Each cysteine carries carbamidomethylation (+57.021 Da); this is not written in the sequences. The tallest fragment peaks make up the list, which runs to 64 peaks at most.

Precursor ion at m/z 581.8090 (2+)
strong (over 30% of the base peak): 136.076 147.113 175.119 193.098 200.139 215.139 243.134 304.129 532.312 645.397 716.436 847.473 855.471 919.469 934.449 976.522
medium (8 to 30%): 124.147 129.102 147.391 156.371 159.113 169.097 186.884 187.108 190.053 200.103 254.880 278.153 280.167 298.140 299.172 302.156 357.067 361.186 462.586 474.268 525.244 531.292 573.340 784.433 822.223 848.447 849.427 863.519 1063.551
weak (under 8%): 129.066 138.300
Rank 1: VSEMALGTQVK
Estimated confidence: 99%
Formula: C49H87N13O17S | Calculated mass: 1161.6064 Da | Backbone bonds with an ion: 7 of 10 | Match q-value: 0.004 | From protein: Transcriptional activator protein Pur-beta isoform X1 (LOC113496196, A0A7E5VS67)
Identified fragments: 129.102 [y1-H2O+], 147.113 [y1+], 159.113 [a2+], 169.097 [b2-H2O+], 187.108 [b2+], 298.140 [b3-H2O+], 532.312 [y5+], 645.397 [y6+], 716.436 [y7+], 847.473 [y8+], 976.522 [y9+], 1063.551 [y10+]

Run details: Species in the dataset: Spodoptera frugiperda and Trichoplusia ni. Sample details: strain: High Five; material: cells; extract: tryptic peptides, high pH reversed-phase prefractionated; method: MaxQuant Andromeda peak list, HCD FTMS. Proteins were subjected to digestion with trypsin. Processing: isotope clusters collapsed and converted to charge 1; other peaks left as measured.